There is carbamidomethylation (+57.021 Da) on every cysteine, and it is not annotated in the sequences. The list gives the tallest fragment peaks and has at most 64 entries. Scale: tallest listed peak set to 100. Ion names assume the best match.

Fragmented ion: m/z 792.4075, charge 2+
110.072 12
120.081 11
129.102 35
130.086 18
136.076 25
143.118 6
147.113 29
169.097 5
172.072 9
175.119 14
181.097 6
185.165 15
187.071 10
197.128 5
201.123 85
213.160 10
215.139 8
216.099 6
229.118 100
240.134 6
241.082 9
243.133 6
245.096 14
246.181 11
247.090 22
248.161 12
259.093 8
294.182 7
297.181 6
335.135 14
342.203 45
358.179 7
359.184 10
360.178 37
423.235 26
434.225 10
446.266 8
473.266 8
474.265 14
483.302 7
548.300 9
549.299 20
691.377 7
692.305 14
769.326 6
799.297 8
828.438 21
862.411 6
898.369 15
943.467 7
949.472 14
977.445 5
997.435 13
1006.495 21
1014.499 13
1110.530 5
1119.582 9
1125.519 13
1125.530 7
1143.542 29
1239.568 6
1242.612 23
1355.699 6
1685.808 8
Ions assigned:
147.113: y1 +K
246.181: y2 +V
691.377: y5 +QW[Dioxidation]V
828.438: y6 +H
943.467: y7 +D
1014.499: y8 +A
1143.542: y9 +E
1242.612: y10 +V
1355.699: y11 +L
229.118: b2 +DI
342.203: b3 +L
1239.568: b10
129.102: y1-H2O
130.086: y1-NH3
1125.530: y9-H2O
201.123: a2
185.165: int. LV-CO
187.071: int. AD
213.160: int. LV
110.072: imm H
Proposed peptide: DILVEADHQW[Dioxidation]VVK
Confidence in the match: 90%
Lower-ranked matches: -
Theoretical neutral mass: 1582.7991 Da
Precursor error: +0.8 ppm
Intensity explained: 50%
Cleavages seen: 10 of 12
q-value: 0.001
Measured neutral mass: 1582.800 Da
Order not shown by the fragments: D1-I2, Q9-W10

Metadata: Species in the dataset: Spodoptera frugiperda and Trichoplusia ni. Experimental condition: strain: Sf21; material: cells; extract: tryptic peptides, high pH reversed-phase prefractionated; method: MaxQuant Andromeda peak list, HCD FTMS. The protease here was trypsin. Fragments with a clear isotope pattern were recalculated as singly charged ions.